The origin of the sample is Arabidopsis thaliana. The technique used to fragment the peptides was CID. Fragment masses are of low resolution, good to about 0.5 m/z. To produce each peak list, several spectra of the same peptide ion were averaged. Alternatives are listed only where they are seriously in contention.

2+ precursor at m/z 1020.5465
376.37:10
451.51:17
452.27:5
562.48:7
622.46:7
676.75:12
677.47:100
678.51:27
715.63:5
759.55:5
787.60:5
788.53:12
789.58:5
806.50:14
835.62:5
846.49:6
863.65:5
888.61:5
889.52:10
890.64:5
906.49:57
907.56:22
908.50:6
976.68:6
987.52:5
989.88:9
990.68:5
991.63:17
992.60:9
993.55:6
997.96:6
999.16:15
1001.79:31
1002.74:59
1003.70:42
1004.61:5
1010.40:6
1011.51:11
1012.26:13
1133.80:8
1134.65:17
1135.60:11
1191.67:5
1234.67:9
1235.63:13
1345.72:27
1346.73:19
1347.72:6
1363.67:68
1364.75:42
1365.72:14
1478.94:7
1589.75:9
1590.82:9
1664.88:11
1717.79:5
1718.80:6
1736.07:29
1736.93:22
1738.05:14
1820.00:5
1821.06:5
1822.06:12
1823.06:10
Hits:
* (+304.21)-AWDETLNTQPEK(+304.21): very high, 99%
Calculated mass: 2039.0785 Da; Matched intensity: 50%; Species: Arabidopsis thaliana; Order not shown by the fragments: D3-E4, L6-N7, Q9-E11
Assignments:
m/z 376.37: b1
m/z 451.51: y1
m/z 677.47: y3 or b3
m/z 787.60: y4-H2O
m/z 788.53: b4-H2O or y4-NH3
m/z 806.50: b4
m/z 888.61: y5-H2O
m/z 889.52: b5-H2O or y5-NH3
m/z 906.49: y5
m/z 1002.74: b6-H2O or y6-H2O
m/z 1011.51: prec-H2O++
m/z 1133.80: y7
m/z 1134.65: b7
m/z 1135.60: b7 M+1
m/z 1234.67: y8
m/z 1235.63: b8
m/z 1345.72: b9-H2O or y9-H2O
m/z 1363.67: y9 or b9
m/z 1478.94: y10
m/z 1589.75: b11
m/z 1590.82: b11 M+1
m/z 1664.88: y11